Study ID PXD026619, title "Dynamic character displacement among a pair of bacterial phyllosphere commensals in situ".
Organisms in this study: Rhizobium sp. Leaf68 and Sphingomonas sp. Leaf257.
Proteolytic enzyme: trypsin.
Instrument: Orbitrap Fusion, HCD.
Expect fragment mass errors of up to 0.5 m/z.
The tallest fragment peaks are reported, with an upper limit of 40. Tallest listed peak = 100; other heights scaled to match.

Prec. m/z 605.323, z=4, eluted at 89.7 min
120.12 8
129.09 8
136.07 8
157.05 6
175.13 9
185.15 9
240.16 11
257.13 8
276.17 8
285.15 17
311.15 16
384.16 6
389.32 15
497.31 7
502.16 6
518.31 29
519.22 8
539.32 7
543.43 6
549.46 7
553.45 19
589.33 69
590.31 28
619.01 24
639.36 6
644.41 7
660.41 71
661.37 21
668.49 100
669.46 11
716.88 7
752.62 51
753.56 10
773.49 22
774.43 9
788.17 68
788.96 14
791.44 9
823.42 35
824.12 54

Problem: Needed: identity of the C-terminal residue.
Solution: Arginine, R.

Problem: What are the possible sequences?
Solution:
1. HFVLAAGGTGGHMVPAAALAAELTR [99%]

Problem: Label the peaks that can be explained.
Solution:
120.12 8 Imm-F
129.09 8 unknown
136.07 8 unknown
157.05 6 y1-H2O
175.13 9 y1
185.15 9 unknown
240.16 11 unknown
257.13 8 a2
276.17 8 y2
285.15 17 b2
311.15 16 unknown
384.16 6 b3
389.32 15 y3
497.31 7 b4
502.16 6 unknown
518.31 29 y4
519.22 8 y4 isotope
539.32 7 unknown
543.43 6 unknown
549.46 7 unknown
553.45 19 b12++
589.33 69 y5
590.31 28 y5 isotope
619.01 24 b13++
639.36 6 b6
644.41 7 unknown
660.41 71 y6
661.37 21 y6 isotope
668.49 100 b14++
669.46 11 unknown
716.88 7 unknown
752.62 51 b16++
753.56 10 unknown
773.49 22 y7
774.43 9 y7 isotope
788.17 68 b17++
788.96 14 unknown
791.44 9 unknown
823.42 35 b18++
824.12 54 unknown